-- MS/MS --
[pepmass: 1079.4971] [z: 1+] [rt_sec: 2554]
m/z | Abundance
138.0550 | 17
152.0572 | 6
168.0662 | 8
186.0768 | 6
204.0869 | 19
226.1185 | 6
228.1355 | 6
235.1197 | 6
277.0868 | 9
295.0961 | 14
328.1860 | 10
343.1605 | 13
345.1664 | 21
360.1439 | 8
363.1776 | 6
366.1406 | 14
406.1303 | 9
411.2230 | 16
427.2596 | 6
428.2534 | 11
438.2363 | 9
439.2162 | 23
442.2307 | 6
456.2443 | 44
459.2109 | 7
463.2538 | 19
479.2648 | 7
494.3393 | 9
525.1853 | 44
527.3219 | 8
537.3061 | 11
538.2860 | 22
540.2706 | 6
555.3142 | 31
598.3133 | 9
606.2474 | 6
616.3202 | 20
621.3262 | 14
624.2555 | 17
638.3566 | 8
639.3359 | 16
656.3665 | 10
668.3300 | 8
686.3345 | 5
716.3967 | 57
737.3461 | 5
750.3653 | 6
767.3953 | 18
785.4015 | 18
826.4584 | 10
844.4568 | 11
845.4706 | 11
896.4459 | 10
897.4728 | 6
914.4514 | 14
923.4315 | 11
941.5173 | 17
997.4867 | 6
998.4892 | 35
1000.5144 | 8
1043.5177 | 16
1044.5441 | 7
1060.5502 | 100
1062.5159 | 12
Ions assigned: y4 (525.1853); b4 (456.2443); b5 (555.3142); b4-NH3 (439.2162); b5-NH3 (538.2860); b7-H2O (767.3953); b7 (785.4015); y5 (624.2555); b6-NH3 (639.3359); b8 (914.4514); y2 (295.0961); b3 (343.1605); b5-H2O (537.3061); a4 (428.2534); VDI internal (328.1860); b6 (656.3665); b8-H2O (896.4459); y3-H2O (406.1303); y2-H2O (277.0868); b4-H2O (438.2363); a5 (527.3219); b6-H2O (638.3566); VTEE internal (459.2109); b2 (228.1355); y5-H2O (606.2474); y6 (737.3461)
Likeliest peptide: QVDIVTEEM[Oxidation] [secure, 99%]
Theoretical neutral mass: 1078.4852 Da
Mass error: +4.2 ppm
Intensity explained: 41%
Bond coverage: 7 of 8
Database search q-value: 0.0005
Species: Homo sapiens
Precursor neutral mass: 1078.490 Da
Stretches of unproven order: Q1-V2

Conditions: The sample is from Homo sapiens. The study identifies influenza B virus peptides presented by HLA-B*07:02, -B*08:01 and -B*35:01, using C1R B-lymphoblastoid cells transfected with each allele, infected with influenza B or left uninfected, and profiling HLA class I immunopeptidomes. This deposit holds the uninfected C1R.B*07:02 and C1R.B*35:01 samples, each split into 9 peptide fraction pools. The sample: strain: C1R.B*35:01; material: B-lymphoblastoid cells; genotype: transfected with HLA-B*35:01; treatment: uninfected; extract: HLA class I peptides immunopurified with W6/32 antibody; fraction: pool 7. A protease was not used on the sample before the peptides were measured. Instrument | Q Exactive.